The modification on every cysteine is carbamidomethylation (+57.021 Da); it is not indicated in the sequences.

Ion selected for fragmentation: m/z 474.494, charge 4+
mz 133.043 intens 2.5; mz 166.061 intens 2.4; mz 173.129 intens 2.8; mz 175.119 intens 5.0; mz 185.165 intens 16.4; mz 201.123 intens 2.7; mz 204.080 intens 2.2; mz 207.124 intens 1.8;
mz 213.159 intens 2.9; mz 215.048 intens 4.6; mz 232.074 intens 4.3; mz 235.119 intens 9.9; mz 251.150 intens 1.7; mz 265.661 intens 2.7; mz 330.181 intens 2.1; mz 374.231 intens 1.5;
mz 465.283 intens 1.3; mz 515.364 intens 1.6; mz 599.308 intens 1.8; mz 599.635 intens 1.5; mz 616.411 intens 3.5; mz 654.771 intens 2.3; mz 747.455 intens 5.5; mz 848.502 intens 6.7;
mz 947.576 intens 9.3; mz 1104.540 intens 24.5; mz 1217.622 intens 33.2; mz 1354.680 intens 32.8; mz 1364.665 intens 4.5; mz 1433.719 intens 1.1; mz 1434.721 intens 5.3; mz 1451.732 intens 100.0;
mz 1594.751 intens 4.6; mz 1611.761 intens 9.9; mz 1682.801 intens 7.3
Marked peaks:
m/z 133.043: imm(C(cam))
m/z 175.119: y1
m/z 185.165: a2
m/z 204.080: internal AC-CO
m/z 207.124: internal PH-CO
m/z 213.159: b2
m/z 232.074: internal AC
m/z 235.119: internal PH
m/z 251.150: internal HL
m/z 265.661: y4++
m/z 330.181: y5++
m/z 1104.540: y10
m/z 1217.622: y11
m/z 1354.680: y12
m/z 1433.719: y13-H2O
m/z 1451.732: y13
m/z 1594.751: y14-NH3
m/z 1611.761: y14
m/z 1682.801: y15
Peptide call: VIACPHLGASTEEAQRR
How sure: confident
Mods: only the fixed ones
Elemental formula: C78H131N27O26S
Calculated mass: 1893.9479 Da
Cleavages seen: 9 of 16
From protein: D-3-phosphoglycerate dehydrogenase (NEMVEDRAFT_v1g170150, A7SFV8)
Position in protein: 280-296
Residues the ladder does not order: V1-I2, G8-E12, A14-R16

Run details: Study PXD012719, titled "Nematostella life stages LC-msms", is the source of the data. The sample was prepared from Nematostella vectensis. Proteins were cut into peptides with trypsin. Spectrometer: Q Exactive. Processing: isotope clusters collapsed and converted to charge 1; other peaks left as measured.